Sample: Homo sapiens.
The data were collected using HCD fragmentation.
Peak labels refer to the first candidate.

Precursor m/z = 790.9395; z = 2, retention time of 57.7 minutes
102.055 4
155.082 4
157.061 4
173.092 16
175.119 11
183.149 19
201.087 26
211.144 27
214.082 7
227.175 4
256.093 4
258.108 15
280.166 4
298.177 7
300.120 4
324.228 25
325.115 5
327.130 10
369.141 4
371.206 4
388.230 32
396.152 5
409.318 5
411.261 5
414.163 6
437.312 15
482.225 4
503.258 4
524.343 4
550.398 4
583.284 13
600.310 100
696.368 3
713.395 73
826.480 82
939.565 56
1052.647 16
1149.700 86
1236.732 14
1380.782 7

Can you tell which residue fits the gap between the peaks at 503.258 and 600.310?
The residue mass of proline (P) is 97.053, which matches the gap of 97.052.

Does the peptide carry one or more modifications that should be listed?
No, none.

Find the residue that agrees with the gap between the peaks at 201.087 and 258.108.
Taking the difference yields 57.021, in agreement with glycine (G), residue mass 57.021.

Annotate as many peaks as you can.
y1 (175.119); y3 (388.230); y4 (503.258); y5 (600.310); y6 (713.395); y7 (826.480); y8 (939.565); y9 (1052.647); y10 (1149.700); y11 (1236.732); y13 (1380.782); b2 (201.087); b3 (258.108); y3-NH3 (371.206); y5-NH3 (583.284); y6-NH3 (696.368); b4-H2O (327.130); b5-H2O (414.163); a2 (173.092); PL-CO internal (183.149); PL internal (211.144); LL internal (227.175); SPL-H2O internal (280.166); SPL internal (298.177); PLL internal (324.228); SPLL internal (411.261); PLLL internal (437.312); PLLLL internal (550.398); imm E (102.055)

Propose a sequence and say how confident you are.
AEGSSPLLLLPDNVR
Match probability: 0.99
Could also be: nothing close

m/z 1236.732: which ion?
m/z 1236.732: y11, the last 11 residues (SPLLLLPDNVR), charge 1+.